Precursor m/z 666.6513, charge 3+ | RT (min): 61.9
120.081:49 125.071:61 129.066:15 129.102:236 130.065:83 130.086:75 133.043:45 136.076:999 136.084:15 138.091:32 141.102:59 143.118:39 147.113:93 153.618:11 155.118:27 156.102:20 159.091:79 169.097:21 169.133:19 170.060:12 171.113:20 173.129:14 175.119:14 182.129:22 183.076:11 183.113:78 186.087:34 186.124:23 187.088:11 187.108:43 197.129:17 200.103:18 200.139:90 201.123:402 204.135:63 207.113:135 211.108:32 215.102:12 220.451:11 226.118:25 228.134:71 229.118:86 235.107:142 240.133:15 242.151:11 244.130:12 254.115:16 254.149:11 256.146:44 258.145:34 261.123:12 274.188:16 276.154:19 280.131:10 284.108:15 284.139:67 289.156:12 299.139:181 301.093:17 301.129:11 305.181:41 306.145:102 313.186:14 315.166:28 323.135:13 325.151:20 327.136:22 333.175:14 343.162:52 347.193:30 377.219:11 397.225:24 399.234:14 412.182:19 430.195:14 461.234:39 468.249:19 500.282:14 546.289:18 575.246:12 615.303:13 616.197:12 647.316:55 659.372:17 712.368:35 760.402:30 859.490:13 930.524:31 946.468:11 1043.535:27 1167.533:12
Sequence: YYDDKAQAPWLWNAEK 0.99
Formula: C94H128N22O27
Calculated monoisotopic mass: 1996.9319 Da
Precursor error: +0.1 ppm
Explained intensity: 44%
Measured neutral mass: 1996.932 Da
Fragment matches: 129.102 is y1-H2O, 130.086 is y1-NH3, 136.076 is immonium Y, 147.113 is y1, 159.091 is immonium W, 258.145 is y2-H2O, 276.154 is y2, 299.139 is a2, 315.166 is int DKA, 327.136 is b2, 347.193 is y3, 397.225 is int PWL, 399.234 is int KAQA, 430.195 is int DDKA, 461.234 is y4, 647.316 is y5, 712.368 is y12-H2O 2+, 760.402 is y6, 946.468 is y7, 1043.535 is y8

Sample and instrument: Organisms in this study: Aeromonas bestiarum and Aeromonas rivuli. Digested with trypsin. Fragment spectra were generated by HCD and measured on Q Exactive HF.